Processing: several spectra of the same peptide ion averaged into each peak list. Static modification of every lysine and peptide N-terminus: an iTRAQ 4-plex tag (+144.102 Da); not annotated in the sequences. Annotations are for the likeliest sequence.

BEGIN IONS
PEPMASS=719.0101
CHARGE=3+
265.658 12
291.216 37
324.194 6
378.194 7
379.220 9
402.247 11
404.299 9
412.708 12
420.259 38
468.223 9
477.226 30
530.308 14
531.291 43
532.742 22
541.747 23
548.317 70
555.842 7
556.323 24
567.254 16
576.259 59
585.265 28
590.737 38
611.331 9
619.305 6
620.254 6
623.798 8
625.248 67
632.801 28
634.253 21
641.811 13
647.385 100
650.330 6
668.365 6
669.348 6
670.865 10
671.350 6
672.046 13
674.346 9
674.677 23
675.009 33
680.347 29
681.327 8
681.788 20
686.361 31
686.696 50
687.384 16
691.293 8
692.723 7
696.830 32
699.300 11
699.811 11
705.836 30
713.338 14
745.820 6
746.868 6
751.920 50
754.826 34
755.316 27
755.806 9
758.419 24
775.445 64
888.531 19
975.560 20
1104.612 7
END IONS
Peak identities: {"291.216": "y1", "420.259": "y2", "548.317": "y3", "647.385": "y4", "324.194": "y4++", "775.445": "y5", "888.531": "y6", "975.560": "y7", "1104.612": "y8", "611.331": "b4", "378.194": "b6++", "590.737": "b9++", "634.253": "b10++", "754.826": "b12++", "402.247": "y2-H2O", "530.308": "y3-H2O", "531.291": "y3-NH3", "265.658": "y3-H2O++", "758.419": "y5-NH3", "379.220": "y5-H2O++", "412.708": "b7-H3PO4++", "477.226": "b8-H3PO4++", "541.747": "b9-H3PO4++", "585.265": "b10-H3PO4++", "625.248": "b10-H2O++", "641.811": "b11-H3PO4++", "681.788": "b11-H2O++", "705.836": "b12-H3PO4++", "745.820": "b12-H2O++", "713.338": "precursor-NH3+++", "755.316": "b12++ isotope", "755.806": "b12++ 2nd isotope"}
Putative IDs:
* LESHGSS(+79.97)EESLQVQEK (confidence 0.80)
* LESHGS(+79.97)SEESLQVQEK (confidence 0.15)
Protein match: Versican core protein (Vcan, Q62059); Species: Mus musculus

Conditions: Sample source (organism): Mus musculus. Fragmentation mode: HCD.